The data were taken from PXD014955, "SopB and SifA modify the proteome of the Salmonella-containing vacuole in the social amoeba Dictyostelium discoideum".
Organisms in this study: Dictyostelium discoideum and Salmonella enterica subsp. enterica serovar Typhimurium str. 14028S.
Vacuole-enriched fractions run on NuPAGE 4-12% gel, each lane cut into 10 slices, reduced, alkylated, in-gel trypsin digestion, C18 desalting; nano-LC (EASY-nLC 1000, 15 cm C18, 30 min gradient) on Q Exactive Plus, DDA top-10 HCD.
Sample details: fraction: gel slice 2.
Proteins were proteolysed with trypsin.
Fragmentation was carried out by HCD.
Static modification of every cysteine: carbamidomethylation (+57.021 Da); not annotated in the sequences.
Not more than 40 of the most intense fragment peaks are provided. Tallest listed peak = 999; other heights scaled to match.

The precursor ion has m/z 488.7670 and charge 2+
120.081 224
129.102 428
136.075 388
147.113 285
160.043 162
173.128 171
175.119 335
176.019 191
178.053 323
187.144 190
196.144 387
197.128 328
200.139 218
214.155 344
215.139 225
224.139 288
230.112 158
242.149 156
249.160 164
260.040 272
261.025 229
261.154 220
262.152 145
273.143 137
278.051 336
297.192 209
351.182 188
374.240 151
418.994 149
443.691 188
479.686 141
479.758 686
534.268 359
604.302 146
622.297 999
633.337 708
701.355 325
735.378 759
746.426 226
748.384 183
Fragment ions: 175.12 is y1+ +R, 622.30 is y5+, 735.38 is y6+ +I, 242.15 is b2+ +QL, 224.14 is b2-H2O+, 214.16 is a2+, 479.76 is precursor-H2O++
Likeliest peptide: QLISSICR (confidence 90%)
Molecular formula: C40H73N13O13S | Backbone bonds with an ion: 3 of 7 | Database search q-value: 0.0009 | Protein match: Sacsin/Nov domain-containing protein (DDB_G0268848, Q55EK6) | Position in protein: 633-640 | Organism: Dictyostelium discoideum | Order not fixed by the main ion series: Q1-L2, S4-C7